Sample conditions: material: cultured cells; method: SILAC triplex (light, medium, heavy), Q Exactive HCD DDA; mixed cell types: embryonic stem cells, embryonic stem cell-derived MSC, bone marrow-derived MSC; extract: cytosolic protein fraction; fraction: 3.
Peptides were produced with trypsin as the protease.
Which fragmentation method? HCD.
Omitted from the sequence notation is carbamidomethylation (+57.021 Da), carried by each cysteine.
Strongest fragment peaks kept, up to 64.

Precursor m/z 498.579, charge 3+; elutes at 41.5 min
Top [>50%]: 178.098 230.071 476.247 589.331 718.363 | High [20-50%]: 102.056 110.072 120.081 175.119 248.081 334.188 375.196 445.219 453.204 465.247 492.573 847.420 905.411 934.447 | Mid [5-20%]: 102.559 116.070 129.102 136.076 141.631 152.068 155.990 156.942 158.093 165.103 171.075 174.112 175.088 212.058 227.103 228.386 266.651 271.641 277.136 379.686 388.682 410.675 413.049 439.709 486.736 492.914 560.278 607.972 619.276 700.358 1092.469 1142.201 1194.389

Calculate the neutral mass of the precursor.
1492.715 Da, obtained as 3 × (m/z − 1.00728).

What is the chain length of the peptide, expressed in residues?
It has 12 residues.

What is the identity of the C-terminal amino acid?
Arginine, i.e. R.

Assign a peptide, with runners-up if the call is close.
1) [Acetyl]-YKPESEELTAER | near certain, 99%

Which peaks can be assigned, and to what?
y1 = 175.119; y3 = 375.196; y4 = 476.247; y5 = 589.331; y6 = 718.363; y7 = 847.420; y8 = 934.447; b4 = 560.278; b6 2+ = 388.682; b7 2+ = 453.204; y1-NH3 = 158.093; y6-H2O = 700.358; precursor-H2O 3+ = 492.573; internal PE = 227.103; immonium E = 102.056; immonium Y = 136.076

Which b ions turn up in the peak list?
b4, b6 and b7.

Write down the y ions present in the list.
y1, y3, y4, y5, y6, y7 and y8.